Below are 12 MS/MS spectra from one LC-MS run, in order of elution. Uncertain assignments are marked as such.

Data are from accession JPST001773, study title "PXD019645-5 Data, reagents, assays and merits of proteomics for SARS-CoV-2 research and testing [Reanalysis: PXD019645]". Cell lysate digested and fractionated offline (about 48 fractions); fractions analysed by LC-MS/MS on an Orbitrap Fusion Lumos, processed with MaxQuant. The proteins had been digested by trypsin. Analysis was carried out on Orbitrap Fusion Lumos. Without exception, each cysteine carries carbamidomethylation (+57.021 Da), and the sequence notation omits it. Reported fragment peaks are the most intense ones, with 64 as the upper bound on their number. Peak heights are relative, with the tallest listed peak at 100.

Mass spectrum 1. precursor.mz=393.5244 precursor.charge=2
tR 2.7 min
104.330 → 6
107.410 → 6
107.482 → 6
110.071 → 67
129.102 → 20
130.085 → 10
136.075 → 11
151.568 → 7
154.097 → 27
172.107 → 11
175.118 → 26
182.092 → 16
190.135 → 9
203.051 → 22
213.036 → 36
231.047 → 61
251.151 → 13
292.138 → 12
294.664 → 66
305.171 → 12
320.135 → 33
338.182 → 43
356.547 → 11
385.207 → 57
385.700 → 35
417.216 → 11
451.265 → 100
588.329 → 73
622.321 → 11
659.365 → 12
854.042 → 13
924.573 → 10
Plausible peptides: no reliable match

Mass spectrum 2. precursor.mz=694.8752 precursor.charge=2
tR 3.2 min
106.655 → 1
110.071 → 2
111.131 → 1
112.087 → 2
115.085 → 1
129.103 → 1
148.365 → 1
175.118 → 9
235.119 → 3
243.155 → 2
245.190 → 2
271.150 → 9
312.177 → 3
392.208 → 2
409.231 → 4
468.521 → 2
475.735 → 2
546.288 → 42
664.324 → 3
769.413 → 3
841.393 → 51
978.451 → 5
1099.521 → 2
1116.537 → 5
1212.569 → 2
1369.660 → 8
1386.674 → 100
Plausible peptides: unassigned

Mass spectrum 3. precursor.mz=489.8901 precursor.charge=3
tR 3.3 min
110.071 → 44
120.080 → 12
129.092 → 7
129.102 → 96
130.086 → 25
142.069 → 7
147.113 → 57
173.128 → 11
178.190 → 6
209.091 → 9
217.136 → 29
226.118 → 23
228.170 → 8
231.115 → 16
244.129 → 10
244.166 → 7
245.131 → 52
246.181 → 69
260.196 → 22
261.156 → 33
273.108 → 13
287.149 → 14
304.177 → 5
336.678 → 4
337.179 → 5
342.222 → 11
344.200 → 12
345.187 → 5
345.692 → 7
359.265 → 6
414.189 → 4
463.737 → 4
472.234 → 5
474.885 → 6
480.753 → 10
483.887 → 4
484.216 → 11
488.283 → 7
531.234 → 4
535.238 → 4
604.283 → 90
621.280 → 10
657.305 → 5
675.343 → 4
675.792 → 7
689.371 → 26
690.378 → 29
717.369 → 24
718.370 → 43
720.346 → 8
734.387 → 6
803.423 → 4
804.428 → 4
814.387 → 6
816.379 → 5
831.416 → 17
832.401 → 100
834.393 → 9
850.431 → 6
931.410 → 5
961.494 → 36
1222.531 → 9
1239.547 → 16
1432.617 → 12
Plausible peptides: unknown

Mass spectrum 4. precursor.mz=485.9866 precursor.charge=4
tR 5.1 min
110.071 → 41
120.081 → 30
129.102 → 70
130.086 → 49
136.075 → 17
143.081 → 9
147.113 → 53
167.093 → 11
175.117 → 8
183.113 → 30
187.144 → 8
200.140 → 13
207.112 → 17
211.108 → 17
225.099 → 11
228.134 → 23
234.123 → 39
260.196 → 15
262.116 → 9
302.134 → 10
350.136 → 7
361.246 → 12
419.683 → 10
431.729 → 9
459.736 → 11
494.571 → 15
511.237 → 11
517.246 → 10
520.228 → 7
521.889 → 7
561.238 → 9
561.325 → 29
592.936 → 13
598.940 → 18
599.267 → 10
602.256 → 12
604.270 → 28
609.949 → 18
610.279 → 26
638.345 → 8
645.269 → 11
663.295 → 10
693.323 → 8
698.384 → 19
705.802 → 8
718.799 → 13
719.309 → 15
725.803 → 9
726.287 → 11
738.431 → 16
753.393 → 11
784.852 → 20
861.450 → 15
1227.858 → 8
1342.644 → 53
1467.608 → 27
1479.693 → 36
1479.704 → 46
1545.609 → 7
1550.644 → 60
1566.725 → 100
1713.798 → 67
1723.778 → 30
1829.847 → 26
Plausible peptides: unassigned

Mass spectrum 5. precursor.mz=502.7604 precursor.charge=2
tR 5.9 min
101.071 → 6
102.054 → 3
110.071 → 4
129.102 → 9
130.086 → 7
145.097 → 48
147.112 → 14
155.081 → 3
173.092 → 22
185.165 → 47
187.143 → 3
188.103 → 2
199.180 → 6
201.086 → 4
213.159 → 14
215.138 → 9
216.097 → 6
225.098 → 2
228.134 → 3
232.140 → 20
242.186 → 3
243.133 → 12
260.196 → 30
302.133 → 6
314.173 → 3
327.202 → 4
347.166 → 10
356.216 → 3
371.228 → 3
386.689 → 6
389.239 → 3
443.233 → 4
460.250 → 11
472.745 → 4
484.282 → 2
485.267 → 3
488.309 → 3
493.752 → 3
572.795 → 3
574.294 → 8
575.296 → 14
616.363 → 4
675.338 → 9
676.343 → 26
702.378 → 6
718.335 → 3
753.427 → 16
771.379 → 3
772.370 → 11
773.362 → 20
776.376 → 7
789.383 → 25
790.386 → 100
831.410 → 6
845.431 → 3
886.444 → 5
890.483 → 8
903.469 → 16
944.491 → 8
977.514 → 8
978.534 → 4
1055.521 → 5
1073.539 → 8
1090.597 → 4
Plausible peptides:
1. EAKNKSDGR [55%]
2. TIPTRECK [15%]
3. something unlisted [30%]
The fragments do not clearly separate these candidates.
Interpreted peaks (first sequence): 232.140 = y2 +GR | 347.166 = y3 +D | 676.343 = y6 +NKS | 201.086 = b2 +EA | 102.054 = a1 | 173.092 = a2 | 493.752 = precursor-H2O²⁺

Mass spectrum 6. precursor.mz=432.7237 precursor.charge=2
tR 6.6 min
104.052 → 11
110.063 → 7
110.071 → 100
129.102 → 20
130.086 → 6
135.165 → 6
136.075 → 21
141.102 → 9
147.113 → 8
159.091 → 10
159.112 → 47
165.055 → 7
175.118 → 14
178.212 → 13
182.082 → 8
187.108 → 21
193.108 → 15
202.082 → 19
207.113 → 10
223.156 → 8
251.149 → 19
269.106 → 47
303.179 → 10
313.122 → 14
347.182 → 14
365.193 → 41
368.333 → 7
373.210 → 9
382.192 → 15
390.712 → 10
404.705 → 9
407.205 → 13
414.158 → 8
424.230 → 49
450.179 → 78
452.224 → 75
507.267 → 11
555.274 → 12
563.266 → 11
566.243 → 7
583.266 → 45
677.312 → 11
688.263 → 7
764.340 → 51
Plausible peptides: unknown

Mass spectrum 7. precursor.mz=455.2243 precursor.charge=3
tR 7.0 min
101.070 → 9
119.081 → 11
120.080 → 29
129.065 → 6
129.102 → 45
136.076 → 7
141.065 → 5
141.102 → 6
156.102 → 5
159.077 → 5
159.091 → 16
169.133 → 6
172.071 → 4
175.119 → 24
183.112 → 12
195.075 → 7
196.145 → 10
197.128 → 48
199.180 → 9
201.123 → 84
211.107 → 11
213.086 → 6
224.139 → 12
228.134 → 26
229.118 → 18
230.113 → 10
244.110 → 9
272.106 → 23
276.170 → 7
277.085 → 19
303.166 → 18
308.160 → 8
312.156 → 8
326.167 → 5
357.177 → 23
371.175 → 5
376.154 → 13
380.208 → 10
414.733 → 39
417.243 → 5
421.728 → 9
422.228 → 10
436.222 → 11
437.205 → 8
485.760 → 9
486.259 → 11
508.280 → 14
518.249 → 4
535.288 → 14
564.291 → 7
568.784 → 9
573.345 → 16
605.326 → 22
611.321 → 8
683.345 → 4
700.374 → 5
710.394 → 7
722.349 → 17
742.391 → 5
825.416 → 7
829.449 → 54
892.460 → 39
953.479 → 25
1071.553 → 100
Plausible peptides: no reliable match

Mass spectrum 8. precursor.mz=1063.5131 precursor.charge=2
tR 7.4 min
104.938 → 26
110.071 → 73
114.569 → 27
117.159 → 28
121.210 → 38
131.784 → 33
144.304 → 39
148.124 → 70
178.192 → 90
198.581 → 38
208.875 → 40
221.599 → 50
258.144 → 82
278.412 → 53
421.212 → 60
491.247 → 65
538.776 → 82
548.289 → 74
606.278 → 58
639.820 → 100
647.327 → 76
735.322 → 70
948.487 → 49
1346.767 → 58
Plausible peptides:
1. TLSHHASTLQMALEDSEQK [90%]
Monoisotopic mass: 2125.0110 Da
Interpreted peaks: 491.247 = y4 | 606.278 = y5 +D | 735.322 = y6 +E | 647.327 = b6 | 948.487 = b9 +STL | 538.776 = b10²⁺ +Q | 639.820 = b12²⁺ +MA | 258.144 = y2-NH3 | 421.212 = b4-H2O | 110.071 = imm. H

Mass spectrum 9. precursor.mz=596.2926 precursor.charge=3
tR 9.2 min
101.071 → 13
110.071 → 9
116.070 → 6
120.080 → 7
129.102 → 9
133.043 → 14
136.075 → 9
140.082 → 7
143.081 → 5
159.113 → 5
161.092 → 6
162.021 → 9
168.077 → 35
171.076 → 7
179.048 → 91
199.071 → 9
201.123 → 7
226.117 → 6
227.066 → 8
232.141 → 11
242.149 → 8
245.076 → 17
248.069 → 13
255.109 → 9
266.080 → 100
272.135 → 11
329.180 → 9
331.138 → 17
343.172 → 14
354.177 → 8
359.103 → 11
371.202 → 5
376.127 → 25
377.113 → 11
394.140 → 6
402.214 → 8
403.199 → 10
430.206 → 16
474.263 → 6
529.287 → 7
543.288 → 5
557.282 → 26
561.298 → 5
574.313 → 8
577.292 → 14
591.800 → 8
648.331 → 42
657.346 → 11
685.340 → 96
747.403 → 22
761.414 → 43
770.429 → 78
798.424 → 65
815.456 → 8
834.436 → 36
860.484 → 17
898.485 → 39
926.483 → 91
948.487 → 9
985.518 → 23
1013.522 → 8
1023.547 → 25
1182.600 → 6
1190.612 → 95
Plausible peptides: no peptide assigned

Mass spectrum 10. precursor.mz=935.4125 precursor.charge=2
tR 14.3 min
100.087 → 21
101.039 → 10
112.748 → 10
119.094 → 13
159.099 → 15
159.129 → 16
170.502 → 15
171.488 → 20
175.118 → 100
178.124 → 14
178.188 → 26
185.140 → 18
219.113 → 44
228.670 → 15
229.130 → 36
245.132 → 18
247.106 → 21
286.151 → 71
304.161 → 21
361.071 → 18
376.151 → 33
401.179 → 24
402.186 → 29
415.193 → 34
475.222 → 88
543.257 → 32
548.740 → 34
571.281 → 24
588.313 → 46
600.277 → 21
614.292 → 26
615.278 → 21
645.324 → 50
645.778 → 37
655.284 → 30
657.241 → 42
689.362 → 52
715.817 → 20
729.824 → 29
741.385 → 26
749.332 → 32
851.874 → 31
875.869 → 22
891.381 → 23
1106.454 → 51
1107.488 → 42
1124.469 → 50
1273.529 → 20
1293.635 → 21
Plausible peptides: no reliable match

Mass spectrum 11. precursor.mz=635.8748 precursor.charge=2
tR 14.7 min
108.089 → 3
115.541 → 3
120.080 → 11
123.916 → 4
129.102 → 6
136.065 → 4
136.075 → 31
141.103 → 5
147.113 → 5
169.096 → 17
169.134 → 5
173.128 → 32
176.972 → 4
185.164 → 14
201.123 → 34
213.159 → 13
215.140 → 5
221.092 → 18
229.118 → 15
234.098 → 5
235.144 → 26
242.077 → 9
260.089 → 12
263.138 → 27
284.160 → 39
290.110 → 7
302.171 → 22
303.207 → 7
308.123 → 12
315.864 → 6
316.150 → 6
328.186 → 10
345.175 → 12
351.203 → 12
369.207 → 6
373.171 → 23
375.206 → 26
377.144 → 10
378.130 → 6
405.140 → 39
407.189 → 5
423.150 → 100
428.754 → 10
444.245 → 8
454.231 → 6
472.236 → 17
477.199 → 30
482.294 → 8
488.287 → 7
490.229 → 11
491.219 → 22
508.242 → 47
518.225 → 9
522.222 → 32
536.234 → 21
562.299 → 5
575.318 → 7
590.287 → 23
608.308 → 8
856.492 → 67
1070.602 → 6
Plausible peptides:
1. SLTLPALSLPMK [95%]
Monoisotopic mass: 1269.7366 Da
Interpreted peaks: 147.113 = y1 +K | 375.206 = y3 +PM | 488.287 = y4 +L | 575.318 = y5 +S | 856.492 = y8 +PAL | 428.754 = y8²⁺ | 201.123 = b2 +SL | 302.171 = b3 +T | 129.102 = y1-H2O | 284.160 = b3-H2O | 173.128 = a2 | 482.294 = internal-PALSL

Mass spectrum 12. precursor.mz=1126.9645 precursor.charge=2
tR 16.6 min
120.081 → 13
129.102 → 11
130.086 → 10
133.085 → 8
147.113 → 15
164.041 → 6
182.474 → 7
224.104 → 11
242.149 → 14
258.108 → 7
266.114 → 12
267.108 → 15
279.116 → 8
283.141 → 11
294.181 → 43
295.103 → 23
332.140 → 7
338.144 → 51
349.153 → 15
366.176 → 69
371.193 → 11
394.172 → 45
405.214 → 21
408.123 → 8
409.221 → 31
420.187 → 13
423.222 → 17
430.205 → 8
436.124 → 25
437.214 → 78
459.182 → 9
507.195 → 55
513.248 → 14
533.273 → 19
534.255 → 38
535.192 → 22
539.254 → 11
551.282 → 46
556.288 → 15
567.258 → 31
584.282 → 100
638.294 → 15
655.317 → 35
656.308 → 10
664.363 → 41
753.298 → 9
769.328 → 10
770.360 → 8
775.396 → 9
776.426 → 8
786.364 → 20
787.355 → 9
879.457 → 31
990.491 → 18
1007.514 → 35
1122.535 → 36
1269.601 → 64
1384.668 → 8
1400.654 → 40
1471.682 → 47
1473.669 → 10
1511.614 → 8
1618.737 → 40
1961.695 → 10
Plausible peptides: no peptide assigned